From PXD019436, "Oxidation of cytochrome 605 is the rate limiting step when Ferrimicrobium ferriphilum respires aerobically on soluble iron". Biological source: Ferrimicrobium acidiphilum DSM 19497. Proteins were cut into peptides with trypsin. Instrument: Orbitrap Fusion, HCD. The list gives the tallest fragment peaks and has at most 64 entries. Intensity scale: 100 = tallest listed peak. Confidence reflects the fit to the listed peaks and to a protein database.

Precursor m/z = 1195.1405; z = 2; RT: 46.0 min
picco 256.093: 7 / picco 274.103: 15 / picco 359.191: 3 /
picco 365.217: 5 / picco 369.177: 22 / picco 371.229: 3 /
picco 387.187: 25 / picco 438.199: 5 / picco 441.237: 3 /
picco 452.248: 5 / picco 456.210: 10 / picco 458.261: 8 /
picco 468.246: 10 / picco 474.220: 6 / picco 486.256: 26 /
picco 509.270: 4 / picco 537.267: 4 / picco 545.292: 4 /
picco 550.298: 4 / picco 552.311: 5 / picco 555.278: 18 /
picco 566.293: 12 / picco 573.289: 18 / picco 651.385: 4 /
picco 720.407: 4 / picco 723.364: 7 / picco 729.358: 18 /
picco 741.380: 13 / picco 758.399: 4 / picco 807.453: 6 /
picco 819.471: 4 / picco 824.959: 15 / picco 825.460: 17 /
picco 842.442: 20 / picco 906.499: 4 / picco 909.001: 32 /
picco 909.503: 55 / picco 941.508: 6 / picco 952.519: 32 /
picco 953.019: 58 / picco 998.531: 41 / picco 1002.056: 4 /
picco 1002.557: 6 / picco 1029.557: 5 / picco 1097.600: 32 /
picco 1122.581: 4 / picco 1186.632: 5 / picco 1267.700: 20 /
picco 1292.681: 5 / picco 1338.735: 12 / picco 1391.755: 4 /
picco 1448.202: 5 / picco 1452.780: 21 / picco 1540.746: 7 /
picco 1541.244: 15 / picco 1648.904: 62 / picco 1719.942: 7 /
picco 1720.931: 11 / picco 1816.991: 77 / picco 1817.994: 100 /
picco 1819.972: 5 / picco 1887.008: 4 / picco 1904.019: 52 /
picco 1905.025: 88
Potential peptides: {"DGTLVSPAPVNAAVVGVIYGGSFAK": 0.99}
Molecular formula: C109H173N27O33 | Intensity explained: 92% | Bond coverage: 18 of 24 | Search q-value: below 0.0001 | Source protein: NMT1/THI5 like protein (FEAC_16880, A0A0D8FTJ8) | Neutral mass: 2388.266 Da
Assigned peaks: 365.217 y_3+ | 452.248 y_4+ | 509.270 y_5+ | 566.293 y_6+ | 729.358 y_7+ | 842.442 y_8+ | 941.508 y_9+ | 998.531 y_10+ | 1097.600 y_11+ | 1267.700 y_13+ | 1338.735 y_14+ | 1452.780 y_15+ | 1648.904 y_17+ | 824.959 y_17++ | 1719.942 y_18+ | 1816.991 y_19+ | 909.001 y_19++ | 1904.019 y_20+ | 952.519 y_20++ | 1002.056 y_21++ | 274.103 b_3+ | 387.187 b_4+ | 486.256 b_5+ | 573.289 b_6+ | 741.380 b_8+ | 1122.581 b_12+ | 1292.681 b_14+ | 1391.755 b_15+ | 1887.008 y_20-NH3+ | 256.093 b_3-H2O+ | 369.177 b_4-H2O+ | 468.246 b_5-H2O+ | 555.278 b_6-H2O+ | 723.364 b_8-H2O+ | 359.191 a_4+ | 458.261 a_5+ | 545.292 a_6+ | 1186.632 p-NH3++ | 371.229 internal GTLV | 550.298 internal PAPVNA | 552.311 internal PVNAAV | 825.460 y_17++ isotope | 909.503 y_19++ isotope | 953.019 y_20++ isotope | 1002.557 y_21++ isotope | 1720.931 y_18+ isotope | 1817.994 y_19+ isotope | 1905.025 y_20+ isotope